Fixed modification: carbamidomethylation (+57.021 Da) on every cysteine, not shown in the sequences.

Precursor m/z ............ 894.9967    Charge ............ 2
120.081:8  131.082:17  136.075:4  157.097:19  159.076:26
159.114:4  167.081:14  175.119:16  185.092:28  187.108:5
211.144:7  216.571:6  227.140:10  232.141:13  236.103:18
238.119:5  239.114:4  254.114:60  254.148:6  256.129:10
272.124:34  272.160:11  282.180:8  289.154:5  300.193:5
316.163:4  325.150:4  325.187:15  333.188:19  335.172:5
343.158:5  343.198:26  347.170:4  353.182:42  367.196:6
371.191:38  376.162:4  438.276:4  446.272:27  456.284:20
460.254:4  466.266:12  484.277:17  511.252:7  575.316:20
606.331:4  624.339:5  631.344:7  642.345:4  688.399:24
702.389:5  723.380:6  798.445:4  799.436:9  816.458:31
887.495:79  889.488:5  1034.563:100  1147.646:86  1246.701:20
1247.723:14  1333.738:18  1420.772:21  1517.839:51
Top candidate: SALPSSVLFAQLELTGR (very high, 99%)
Modifications: none
Molecular formula: C80H133N21O25
Mass error: +0.4 ppm
Backbone bonds with an ion: 14 of 16
Protein match: Nephrocystin 3-like N-terminal domain-containing protein (KXV57_000471, A0A9P8N8D5)
Position in protein: 662-678
Peak annotations:
120.081:8(imm(F))  131.082:17(a2)  136.075:4(?)  157.097:19(int(PS-CO))  159.076:26(b2)
159.114:4(int(SV-CO))  167.081:14(int(PS-H2O))  175.119:16(y1)  185.092:28(int(PS))  187.108:5(int(SV))
211.144:7(int(LP))  216.571:6(?)  227.140:10(?)  232.141:13(y2)  236.103:18(?)
238.119:5(?)  239.114:4(?)  254.114:60(int(PSS-H2O))  254.148:6(b3-H2O)  256.129:10(?)
272.124:34(int(PSS))  272.160:11(b3)  282.180:8(int(ALP))  289.154:5(?)  300.193:5(int(SVL))
316.163:4(y3-NH3)  325.150:4(?)  325.187:15(?)  333.188:19(y3)  335.172:5(?)
343.158:5(?)  343.198:26(?)  347.170:4(int(FAQ))  353.182:42(int(QLE-H2O))  367.196:6(?)
371.191:38(int(QLE))  376.162:4(?)  438.276:4(?)  446.272:27(y4)  456.284:20(?)
460.254:4(int(LFAQ))  466.266:12(?)  484.277:17(int(QLEL))  511.252:7(?)  575.316:20(y5)
606.331:4(?)  624.339:5(b7-H2O)  631.344:7(int(PSSVLF))  642.345:4(b7)  688.399:24(y6)
702.389:5(?)  723.380:6(?)  798.445:4(y7-H2O)  799.436:9(y7-NH3)  816.458:31(y7)
887.495:79(y8)  889.488:5(?)  1034.563:100(y9)  1147.646:86(y10)  1246.701:20(?)
1247.723:14(?)  1333.738:18(y12)  1420.772:21(y13)  1517.839:51(y14)

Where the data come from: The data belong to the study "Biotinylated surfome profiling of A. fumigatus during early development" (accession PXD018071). Species: Aspergillus fumigatus CEA10. Sample details: strain: CEA10; extract: SDS buffer extract. The enzyme used for digestion was trypsin. Tandem mass spectra were obtained on Q Exactive HF.